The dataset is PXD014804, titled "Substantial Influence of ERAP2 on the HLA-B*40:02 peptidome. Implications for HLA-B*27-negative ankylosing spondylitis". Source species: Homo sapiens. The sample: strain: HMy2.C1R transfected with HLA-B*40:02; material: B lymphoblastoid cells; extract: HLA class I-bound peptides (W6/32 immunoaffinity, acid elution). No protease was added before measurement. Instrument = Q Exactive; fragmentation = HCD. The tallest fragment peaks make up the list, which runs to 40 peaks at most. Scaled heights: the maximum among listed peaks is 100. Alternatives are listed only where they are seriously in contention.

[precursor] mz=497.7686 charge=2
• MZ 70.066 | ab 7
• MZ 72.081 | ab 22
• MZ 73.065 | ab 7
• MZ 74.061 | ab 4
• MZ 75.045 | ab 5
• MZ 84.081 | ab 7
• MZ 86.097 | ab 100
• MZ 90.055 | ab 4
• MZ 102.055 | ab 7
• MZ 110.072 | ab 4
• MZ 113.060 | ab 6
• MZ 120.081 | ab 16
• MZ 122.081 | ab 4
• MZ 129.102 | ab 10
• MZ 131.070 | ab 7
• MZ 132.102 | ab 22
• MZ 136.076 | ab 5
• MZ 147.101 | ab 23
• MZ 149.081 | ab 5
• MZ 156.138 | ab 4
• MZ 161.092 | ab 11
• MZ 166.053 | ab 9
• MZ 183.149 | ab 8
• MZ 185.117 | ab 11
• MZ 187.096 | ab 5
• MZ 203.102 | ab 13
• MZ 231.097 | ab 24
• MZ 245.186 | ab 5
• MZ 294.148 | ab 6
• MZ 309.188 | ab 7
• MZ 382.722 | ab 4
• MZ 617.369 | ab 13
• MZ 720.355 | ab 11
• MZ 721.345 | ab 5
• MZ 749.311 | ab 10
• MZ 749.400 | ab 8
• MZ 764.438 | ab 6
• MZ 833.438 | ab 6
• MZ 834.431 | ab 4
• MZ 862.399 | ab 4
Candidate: TEFPIIKM[+15.9949]
Probability: 99%
Calculated mass: 993.5205 Da
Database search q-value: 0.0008
Organism: Homo sapiens
Observed mass: 993.523 Da
Annotation:
• MZ 70.066 | ab 7 | label immonium P
• MZ 72.081 | ab 22 | label unknown
• MZ 73.065 | ab 7 | label unknown
• MZ 74.061 | ab 4 | label a1
• MZ 75.045 | ab 5 | label unknown
• MZ 84.081 | ab 7 | label immonium K-NH3
• MZ 86.097 | ab 100 | label immonium L/I
• MZ 90.055 | ab 4 | label unknown
• MZ 102.055 | ab 7 | label immonium E
• MZ 110.072 | ab 4 | label unknown
• MZ 113.060 | ab 6 | label unknown
• MZ 120.081 | ab 16 | label immonium F
• MZ 122.081 | ab 4 | label unknown
• MZ 129.102 | ab 10 | label unknown
• MZ 131.070 | ab 7 | label unknown
• MZ 132.102 | ab 22 | label unknown
• MZ 136.076 | ab 5 | label unknown
• MZ 147.101 | ab 23 | label unknown
• MZ 149.081 | ab 5 | label unknown
• MZ 156.138 | ab 4 | label unknown
• MZ 161.092 | ab 11 | label unknown
• MZ 166.053 | ab 9 | label y1
• MZ 183.149 | ab 8 | label unknown
• MZ 185.117 | ab 11 | label unknown
• MZ 187.096 | ab 5 | label unknown
• MZ 203.102 | ab 13 | label a2
• MZ 231.097 | ab 24 | label b2
• MZ 245.186 | ab 5 | label unknown
• MZ 294.148 | ab 6 | label y2
• MZ 309.188 | ab 7 | label y5(2+)
• MZ 382.722 | ab 4 | label y6(2+)
• MZ 617.369 | ab 13 | label y5
• MZ 720.355 | ab 11 | label unknown
• MZ 721.345 | ab 5 | label unknown
• MZ 749.311 | ab 10 | label unknown
• MZ 749.400 | ab 8 | label unknown
• MZ 764.438 | ab 6 | label y6
• MZ 833.438 | ab 6 | label unknown
• MZ 834.431 | ab 4 | label unknown
• MZ 862.399 | ab 4 | label unknown